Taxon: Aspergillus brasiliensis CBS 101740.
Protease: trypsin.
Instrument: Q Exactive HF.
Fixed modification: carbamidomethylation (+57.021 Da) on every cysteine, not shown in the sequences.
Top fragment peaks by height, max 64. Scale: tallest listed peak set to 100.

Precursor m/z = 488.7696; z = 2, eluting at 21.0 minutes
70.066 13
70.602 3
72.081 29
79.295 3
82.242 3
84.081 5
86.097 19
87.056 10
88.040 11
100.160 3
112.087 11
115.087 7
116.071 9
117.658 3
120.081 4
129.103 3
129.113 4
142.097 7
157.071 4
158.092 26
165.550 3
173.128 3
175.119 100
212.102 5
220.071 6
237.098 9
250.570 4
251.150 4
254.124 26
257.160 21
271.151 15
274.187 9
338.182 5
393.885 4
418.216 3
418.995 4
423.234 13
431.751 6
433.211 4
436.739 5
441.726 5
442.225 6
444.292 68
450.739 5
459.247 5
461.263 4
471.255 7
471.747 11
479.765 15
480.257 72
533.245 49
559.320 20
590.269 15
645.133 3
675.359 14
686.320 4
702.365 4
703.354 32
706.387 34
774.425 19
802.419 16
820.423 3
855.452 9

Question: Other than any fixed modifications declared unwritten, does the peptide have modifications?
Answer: No, there is none to report.

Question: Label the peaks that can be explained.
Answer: 175.119 y1 | 274.187 y2 | 444.292 y4 | 559.320 y5 | 706.387 y6 | 431.751 y7 2+ | 271.151 b2 | 418.216 b3 | 533.245 b4 | 590.269 b5 | 703.354 b6 | 802.419 b7 | 158.092 y1-NH3 | 257.160 y2-NH3 | 423.234 y7-NH3 2+ | 254.124 b2-NH3 | 686.320 b6-NH3 | 87.056 a1 | 675.359 a6 | 774.425 a7 | 479.765 precursor-H2O 2+ | 480.257 precursor-NH3 2+ | 433.211 int(FDGI) | 72.081 Imm-V | 86.097 Imm-L/I | 88.040 Imm-D | 112.087 Imm-R-NH3 | 120.081 Imm-F | 129.113 Imm-R

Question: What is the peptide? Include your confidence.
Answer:
1. NRFDGIVR (prob. 99%)